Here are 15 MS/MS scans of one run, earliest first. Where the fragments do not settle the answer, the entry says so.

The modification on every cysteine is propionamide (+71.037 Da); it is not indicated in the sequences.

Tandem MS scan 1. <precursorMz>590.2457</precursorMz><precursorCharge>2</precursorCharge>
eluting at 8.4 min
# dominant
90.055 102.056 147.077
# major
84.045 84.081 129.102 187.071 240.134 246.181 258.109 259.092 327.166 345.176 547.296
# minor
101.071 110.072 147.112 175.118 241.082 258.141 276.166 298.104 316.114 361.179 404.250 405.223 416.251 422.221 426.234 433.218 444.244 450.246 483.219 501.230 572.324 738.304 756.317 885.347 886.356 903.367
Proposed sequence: EKQDSGEEEGA picked at isotope +1
P(correct): 99%
Elemental formula: C45H71N13O24 | Matched intensity: 59% | From protein: Mitochondrial inner membrane m-AAA protease component paraplegin (SPG7, A0AAA9SJL3) | Order not shown by the fragments: E1-K2, Q3-D4, S5-E8
Annotated peaks:
147.077,y(2)
90.055,y(1)
102.056,a(1)
258.109,y(3)-H2O
240.134,b(2)-H2O
187.071,int(GE)
259.092,int(EE)
84.045,immonium E-H2O
84.081,immonium K-NH3
241.082,int(EE-H2O)
101.071,immonium Q
483.219,b(4)-H2O
756.317,b(7)-H2O
316.114,int(GEE)
501.230,b(4)
258.141,b(2)
903.367,b(8)
298.104,int(GEE-H2O)

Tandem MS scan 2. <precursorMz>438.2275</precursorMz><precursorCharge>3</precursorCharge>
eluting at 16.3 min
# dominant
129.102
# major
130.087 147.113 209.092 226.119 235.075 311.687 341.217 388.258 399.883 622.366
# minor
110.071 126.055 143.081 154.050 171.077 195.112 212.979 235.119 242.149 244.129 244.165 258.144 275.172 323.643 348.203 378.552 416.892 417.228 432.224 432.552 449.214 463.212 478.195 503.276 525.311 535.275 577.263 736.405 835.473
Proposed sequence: N(deam)KSM(ox)VNPHIQK
P(correct): 99%
Elemental formula: C55H93N17O18S | Matched intensity: 80% | From protein: CDGSH iron-sulfur domain-containing protein 1 (CISD1, Q3ZBU2) | Order not shown by the fragments: S3-M4
Annotated peaks:
129.102,y(1)-H2O
622.366,y(5)
147.113,y(1)
311.687,y(5)^2+
226.119,b(2)-H2O
235.075,int(SM(ox))
399.883,y(10)^3+
388.258,y(3)
130.087,y(1)-NH3
503.276,y(9)-CH4SO^2+
535.275,y(9)^2+
417.228,parent-CH4SO^3+ 13C
525.311,y(4)
235.119,int(PH)
110.071,immonium H
244.129,b(2)
577.263,b(5)
736.405,y(6)
416.892,parent-CH4SO^3+
258.144,y(2)-NH3
275.172,y(2)
463.212,b(8)^2+
478.195,b(4)
432.552,parent-NH3^3+
835.473,y(7)
432.224,parent-H2O^3+
348.203,int(PHI)
242.149,int(IQ)

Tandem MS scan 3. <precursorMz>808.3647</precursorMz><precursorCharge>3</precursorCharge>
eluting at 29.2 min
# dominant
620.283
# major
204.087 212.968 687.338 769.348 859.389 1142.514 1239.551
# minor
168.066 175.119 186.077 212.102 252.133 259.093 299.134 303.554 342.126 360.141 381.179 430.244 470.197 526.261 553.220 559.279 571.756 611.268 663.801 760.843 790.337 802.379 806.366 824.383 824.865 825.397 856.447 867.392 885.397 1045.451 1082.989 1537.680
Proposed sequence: EETPATQQPNSPPGEGDGAESPAR picked at isotope +1
P(correct): 99%
Elemental formula: C98H152N30O42 | Matched intensity: 81% | From protein: Raftlin, lipid raft linker 1 (RFTN1, A0AAA9T9U8) | Order not shown by the fragments: P4-Q8, P9-N10, G14-E15, G18-A19, S21-A23
Annotated peaks:
620.283,y(13)^2+
1142.514,y(12)
769.348,y(16)^2+
1239.551,y(13)
687.338,y(7)
859.389,y(9)
824.383,y(17)-H2O^2+
571.756,y(12)^2+
526.261,int(PATQQ)
885.397,b(8)
299.134,int(PNS)
212.102,int(PN)
611.268,b(6)-H2O
381.179,int(PPGE)
430.244,y(4)
824.865,y(17)-NH3^2+
1045.451,y(11)
259.093,b(2)
1537.680,y(16)
342.126,b(3)-H2O
663.801,y(14)^2+
760.843,y(16)-NH3^2+
867.392,b(8)-H2O
802.379,y(8)
360.141,b(3)
175.119,y(1)
252.133,int(PPG)
559.279,y(5)

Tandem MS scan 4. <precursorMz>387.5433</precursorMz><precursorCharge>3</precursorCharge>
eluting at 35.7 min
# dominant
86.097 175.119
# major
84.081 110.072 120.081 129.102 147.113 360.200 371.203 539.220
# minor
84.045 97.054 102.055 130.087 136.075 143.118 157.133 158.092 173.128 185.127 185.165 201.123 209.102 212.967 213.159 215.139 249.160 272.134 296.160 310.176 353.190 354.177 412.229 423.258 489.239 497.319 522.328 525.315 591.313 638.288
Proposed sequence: AHGASDVVLYK picked at isotope +1
P(correct): 99%
Elemental formula: C52H82N14O16 | Matched intensity: 52% | From protein: Phenylalanine--tRNA ligase beta subunit (FARSB, A0AAA9SPL5) | Order not shown by the fragments: A1-H2, G3-A4, S5-D6
Annotated peaks:
86.097,immonium L/I
129.102,y(1)-H2O
84.081,immonium K-NH3
147.113,y(1)
539.220,b(6)
360.200,y(6)-NH3^2+
110.072,immonium H
130.087,y(1)-NH3
310.176,y(2)
136.075,immonium Y
423.258,y(3)
209.102,b(2)
412.229,y(7)^2+
522.328,y(4)
185.165,int(VL-CO)
638.288,b(7)
213.159,int(VL)

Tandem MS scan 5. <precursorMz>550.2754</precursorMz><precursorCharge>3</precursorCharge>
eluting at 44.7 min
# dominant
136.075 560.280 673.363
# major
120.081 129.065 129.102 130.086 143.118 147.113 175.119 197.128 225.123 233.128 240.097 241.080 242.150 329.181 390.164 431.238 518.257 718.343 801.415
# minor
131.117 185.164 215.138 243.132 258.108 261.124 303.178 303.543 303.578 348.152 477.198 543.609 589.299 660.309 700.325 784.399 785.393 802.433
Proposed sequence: LQSPYEEQLEQQR picked at isotope +1
P(correct): 90%
Elemental formula: C70H110N20O26 | Matched intensity: 66% | From protein: Golgi integral membrane protein 4 (GOLIM4, E1BAB5) | Order not shown by the fragments: L1-Q2, P4-Y5
Annotated peaks:
560.280,y(4)
673.363,y(5)
136.075,immonium Y
431.238,y(3)
242.150,b(2)
175.119,y(1)
718.343,b(6)
801.415,y(6)
240.097,int(EQ-H2O)
329.181,b(3)
225.123,b(2)-NH3
390.164,int(PYE)
233.128,int(PY-CO)
215.138,int(LE-CO)
261.124,int(PY)
477.198,int(SPYE)
700.325,b(6)-H2O
589.299,b(5)
784.399,y(6)-NH3
258.108,int(EQ)
243.132,int(LE)
303.178,y(2)
660.309,y(10)^2+

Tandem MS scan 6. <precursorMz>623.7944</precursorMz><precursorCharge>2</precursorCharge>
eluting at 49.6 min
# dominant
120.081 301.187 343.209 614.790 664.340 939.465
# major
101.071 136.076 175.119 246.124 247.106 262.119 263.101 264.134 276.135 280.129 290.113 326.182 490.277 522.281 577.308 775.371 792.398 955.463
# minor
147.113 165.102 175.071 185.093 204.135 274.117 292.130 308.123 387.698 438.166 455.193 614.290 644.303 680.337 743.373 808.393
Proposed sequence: no reliable match

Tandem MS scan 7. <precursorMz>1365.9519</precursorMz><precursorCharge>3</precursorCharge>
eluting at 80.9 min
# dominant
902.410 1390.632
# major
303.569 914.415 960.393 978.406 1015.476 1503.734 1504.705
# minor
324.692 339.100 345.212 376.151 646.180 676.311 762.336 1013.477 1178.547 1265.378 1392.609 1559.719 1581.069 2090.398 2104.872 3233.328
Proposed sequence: SESGEEM(ox)LVPFQDTPVEVEQNTELPDYLPEDESPTK picked at isotope +1
P(correct): 25%
Competing matches: SESGEEM(ox)LVPFQDTPVEVEQN(deam)TELPDYLPEDESPTK (prob. 20%); SESGEEM(ox)LVPFQ(deam)DTPVEVEQNTELPDYLPEDESPTK (prob. 5%); SESGEEM(ox)LVPFQDTPVEVEQ(deam)NTELPDYLPEDESPTK (prob. 5%)
A deamidated peptide is hard to tell from a heavier isotope of the unmodified one.
Annotated peaks, assuming the first:
902.410,y(8)
1390.632,y(12)
978.406,b(9)
1503.734,y(13)
1015.476,y(9)
960.393,b(9)-H2O
1178.547,y(10)
345.212,y(3)
676.311,y(6)
376.151,int(PDY)

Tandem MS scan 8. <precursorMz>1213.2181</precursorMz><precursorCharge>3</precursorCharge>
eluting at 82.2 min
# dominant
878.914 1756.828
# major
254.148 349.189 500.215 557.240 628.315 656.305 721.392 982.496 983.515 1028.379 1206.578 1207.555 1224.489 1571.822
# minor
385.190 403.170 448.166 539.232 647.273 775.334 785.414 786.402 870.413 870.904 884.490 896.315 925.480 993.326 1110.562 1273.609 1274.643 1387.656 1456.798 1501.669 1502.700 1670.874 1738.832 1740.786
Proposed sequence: CWSSDTYNPVPGVMDGVPSANNYQGGFGTTLMAK picked at isotope +2
P(correct): 90%
Elemental formula: C158H235N41O52S3 | Matched intensity: 68% | From protein: 3-hydroxyisobutyrate dehydrogenase, mitochondrial (HIBADH, Q2HJD7) | Order not shown by the fragments: C1-S3, S4-N8, P9-V10, P11-V17, P18-N21, G26-F27, G28-L31, M32-K34
Annotated peaks:
1756.828,y(17)
878.914,y(17)^2+
982.496,y(10)
628.315,y(12)-H2O^2+
500.215,int(PGVMD)
1206.578,y(24)^2+
1224.489,b(10)
721.392,y(7)
349.189,y(3)
254.148,int(VPG)
557.240,int(PGVMDG)
1028.379,b(8)
1273.609,y(12)
1110.562,y(11)
647.273,int(PSANNY)
870.413,y(17)-NH3^2+
385.190,int(PGVM)
1387.656,y(13)
1738.832,y(17)-H2O
925.480,y(9)
448.166,b(3)
896.315,b(7)-H2O

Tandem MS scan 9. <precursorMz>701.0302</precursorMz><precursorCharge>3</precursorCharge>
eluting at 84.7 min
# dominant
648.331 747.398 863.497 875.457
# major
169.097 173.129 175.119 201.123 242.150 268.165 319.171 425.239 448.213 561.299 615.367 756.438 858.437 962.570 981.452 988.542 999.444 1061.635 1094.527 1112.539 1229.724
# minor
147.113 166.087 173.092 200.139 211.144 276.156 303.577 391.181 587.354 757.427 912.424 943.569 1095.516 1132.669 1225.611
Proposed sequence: FPHSSQLDSLIQVSIESGR picked at isotope +1
P(correct): 99%
Elemental formula: C91H146N26O31 | Matched intensity: 56% | Order not shown by the fragments: F1-D8, S17-G18
Annotated peaks:
648.331,y(6)
747.398,y(7)
875.457,y(8)
1112.539,b(10)
448.213,y(4)
319.171,y(3)
561.299,y(5)
175.119,y(1)
999.444,b(9)
201.123,int(SL)
173.129,int(SL-CO)
988.542,y(9)
981.452,b(9)-H2O
242.150,int(QL)
858.437,y(8)-NH3
1094.527,b(10)-H2O
912.424,b(8)
1225.611,b(11)
1095.516,b(10)-NH3

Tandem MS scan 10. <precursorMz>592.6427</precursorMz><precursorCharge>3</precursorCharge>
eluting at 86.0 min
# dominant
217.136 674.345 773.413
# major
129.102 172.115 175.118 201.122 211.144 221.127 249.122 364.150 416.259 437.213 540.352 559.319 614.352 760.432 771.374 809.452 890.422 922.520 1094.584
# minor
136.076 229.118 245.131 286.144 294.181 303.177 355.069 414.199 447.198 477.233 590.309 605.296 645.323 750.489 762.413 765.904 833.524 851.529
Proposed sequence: TFDIQLGDIVDE(me)IQR
P(correct): 90%
Elemental formula: C78H126N20O27 | Matched intensity: 47% | From protein: Peroxisomal bifunctional enzyme (EHHADH, A0AAA9SND8) | Order not shown by the fragments: T1-F2, L6-D8
Annotated peaks:
674.345,y(5)
773.413,y(6)
221.127,a(2)
559.319,y(4)
364.150,b(3)
175.118,y(1)
249.122,b(2)
201.122,int(DI-CO)
416.259,y(3)
890.422,b(8)
477.233,b(4)
605.296,b(5)
303.177,y(2)
229.118,int(DI)
414.199,int(QLGD)

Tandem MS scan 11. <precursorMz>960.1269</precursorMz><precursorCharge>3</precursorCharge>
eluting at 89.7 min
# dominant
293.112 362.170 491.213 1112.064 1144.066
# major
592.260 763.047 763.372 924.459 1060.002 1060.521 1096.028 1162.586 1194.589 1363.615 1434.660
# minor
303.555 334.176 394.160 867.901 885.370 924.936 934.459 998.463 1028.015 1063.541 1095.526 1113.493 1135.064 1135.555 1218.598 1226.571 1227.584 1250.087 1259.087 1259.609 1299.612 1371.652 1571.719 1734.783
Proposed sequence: (fo)-GIYETPAGTILYHAHLDIEAFTM(ox)DR
P(correct): 90%
Elemental formula: C129H192N32O41S | Matched intensity: 86% | From protein: Argininosuccinate synthase (ASS1, P14568) | Order not shown by the fragments: G1-Y3, G8-I10, E19-R25
Annotated peaks:
1144.066,y(20)^2+
293.112,int(YE)
362.170,b(3)
1112.064,y(20)-CH4SO^2+
491.213,b(4)
1194.589,y(21)^2+
1060.002,y(18)^2+
592.260,b(5)
1162.586,y(21)-CH4SO^2+
1363.615,y(11)
1434.660,y(12)
924.459,y(15)^2+
1096.028,y(19)^2+ 13C
998.463,y(8)
394.160,int(YET)
1250.087,y(22)-H2O^2+
1113.493,y(9)
1135.555,y(20)-NH3^2+
1028.015,y(18)-CH4SO^2+
1227.584,y(10) 13C
1259.087,y(22)^2+
1571.719,y(13)
1734.783,y(14)
1095.526,y(19)^2+
867.901,y(14)^2+
1226.571,y(10)
885.370,y(7)
334.176,a(3)
1063.541,y(19)-CH4SO^2+
934.459,y(8)-CH4SO
1135.064,y(20)-H2O^2+

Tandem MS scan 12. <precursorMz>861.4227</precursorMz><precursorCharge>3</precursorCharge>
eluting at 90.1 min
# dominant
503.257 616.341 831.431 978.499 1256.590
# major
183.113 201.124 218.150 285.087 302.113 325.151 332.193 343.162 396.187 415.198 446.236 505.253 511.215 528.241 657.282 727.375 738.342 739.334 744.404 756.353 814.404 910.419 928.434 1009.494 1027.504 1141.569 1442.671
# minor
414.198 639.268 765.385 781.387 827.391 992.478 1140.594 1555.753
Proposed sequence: EVNADQVATVIWDYFSQLGNNAK
P(correct): 99%
Elemental formula: C115H172N30O38 | Matched intensity: 88% | From protein: Apolipoprotein A-IV (APOA4, Q32PJ2) | Order not shown by the fragments: E1-N3, D5-Q6, A22-K23
Annotated peaks:
503.257,y(5)
831.431,y(8)
978.499,y(9)
616.341,y(6)
1256.590,y(11)
1141.569,y(10)
1442.671,y(12)
1009.494,b(10)-H2O
201.124,a(2)
910.419,b(9)-H2O
325.151,b(3)-H2O
302.113,int(WD)
415.198,int(IWD)
738.342,b(7)-H2O
756.353,b(7)
446.236,y(4)
727.375,y(7)-NH3
744.404,y(7)
332.193,y(3)
396.187,b(4)-H2O
511.215,b(5)-H2O
657.282,b(6)
814.404,y(8)-NH3
928.434,b(9)
1027.504,b(10)
218.150,y(2)
343.162,b(3)
414.198,b(4)
639.268,b(6)-H2O
1555.753,y(13)
1140.594,b(11)
827.391,b(8)

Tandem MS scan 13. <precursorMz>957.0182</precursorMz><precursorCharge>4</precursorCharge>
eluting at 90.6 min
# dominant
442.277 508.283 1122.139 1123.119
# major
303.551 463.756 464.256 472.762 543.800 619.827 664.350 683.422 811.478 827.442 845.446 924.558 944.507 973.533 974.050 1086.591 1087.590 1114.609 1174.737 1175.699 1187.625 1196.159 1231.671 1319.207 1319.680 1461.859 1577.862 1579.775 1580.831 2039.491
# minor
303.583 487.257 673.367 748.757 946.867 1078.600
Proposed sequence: LHPVPEATVAATCAFPTVQAAVDSTVHILQAAVPVAR picked at isotope +3
P(correct): 90%
Elemental formula: C171H277N47O50S | Matched intensity: 56% | From protein: Probable D-lactate dehydrogenase, mitochondrial (LDHD, A0AAA9SMC1) | Order not shown by the fragments: L1-E6, A7-T8, C13-F15, P16-V18, Q19-D23, S24-I28, A31-V33, P34-R37
Annotated peaks:
1122.139,y(22)^2+
442.277,y(4)
508.283,b(10)^2+
1579.775,b(15)
464.256,b(9)-H2O^2+ 13C
924.558,y(9)
827.442,b(8)-H2O
463.756,b(9)-H2O^2+
811.478,y(8)
543.800,b(11)^2+
1461.859,y(14)
1087.590,b(11) 13C
1187.625,b(12)
845.446,b(8)
973.533,y(19)^2+
944.507,b(9)
472.762,b(9)^2+
683.422,y(7)
1086.591,b(11)
673.367,b(6)

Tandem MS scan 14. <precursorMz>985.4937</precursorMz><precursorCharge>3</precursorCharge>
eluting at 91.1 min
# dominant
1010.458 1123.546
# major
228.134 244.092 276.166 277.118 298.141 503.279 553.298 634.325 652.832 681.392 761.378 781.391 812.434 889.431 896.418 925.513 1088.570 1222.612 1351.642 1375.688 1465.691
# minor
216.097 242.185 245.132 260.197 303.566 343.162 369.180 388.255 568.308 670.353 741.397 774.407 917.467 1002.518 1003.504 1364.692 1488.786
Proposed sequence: MLKPAEAALYTDALNEVINDFMDQLK picked at isotope +1
P(correct): 99%
Elemental formula: C131H209N31O42S2 | Matched intensity: 76% | From protein: Cytochrome P450 family 27 subfamily A member 1 (CYP27A1, F6QQE8) | Order not shown by the fragments: M1-L2, K3-E6, T11-D12, L25-K26
Annotated peaks:
1123.546,y(9)
1010.458,y(8)
1222.612,y(10)
781.391,y(6)
896.418,y(7)
1465.691,y(12)
812.434,b(8)
925.513,b(9)
503.279,y(4)
244.092,int(NE)
1351.642,y(11)
1375.688,b(13)
1088.570,b(10)
553.298,int(PAEAAL)
652.832,b(12)^2+
228.134,int(LN)
634.325,y(5)
298.141,int(PAE)
343.162,int(NEV)
1488.786,b(14)
670.353,b(6)
388.255,y(3)
741.397,b(7)
260.197,y(2)
245.132,b(2)
242.185,y(2)-H2O
216.097,int(NE-CO)
369.180,int(PAEA)

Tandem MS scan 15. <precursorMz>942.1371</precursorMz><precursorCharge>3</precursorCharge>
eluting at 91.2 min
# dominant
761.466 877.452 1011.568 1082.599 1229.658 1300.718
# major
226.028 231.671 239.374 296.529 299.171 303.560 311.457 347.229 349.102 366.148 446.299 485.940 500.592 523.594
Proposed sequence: ANLSQLM(ox)ENEVFMAFASYTTIVLSK picked at isotope +1
P(correct): 60%
Competing matches: ANLSQLMENEVFM(ox)AFASYTTIVLSK picked at isotope +1 (prob. 30%)
Same sequence; the site is what is uncertain.
From protein: Microsomal glutathione S-transferase 1 (MGST1, Q64L89)
Annotated peaks, assuming the first:
1082.599,y(10)
1011.568,y(9)
1300.718,y(12)
1229.658,y(11)
761.466,y(7)
299.171,b(3)
347.229,y(3)
446.299,y(4)

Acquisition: Material from Bos taurus was analysed. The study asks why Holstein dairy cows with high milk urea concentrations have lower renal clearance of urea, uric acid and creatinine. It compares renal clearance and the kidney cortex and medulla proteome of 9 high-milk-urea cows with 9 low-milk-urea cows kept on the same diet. The sample: strain: German Holstein; material: kidney cortex and medulla; medium: total mixed ration, 15% crude protein. The proteins had been digested by trypsin. Measurements were performed with Q Exactive HF as the instrument.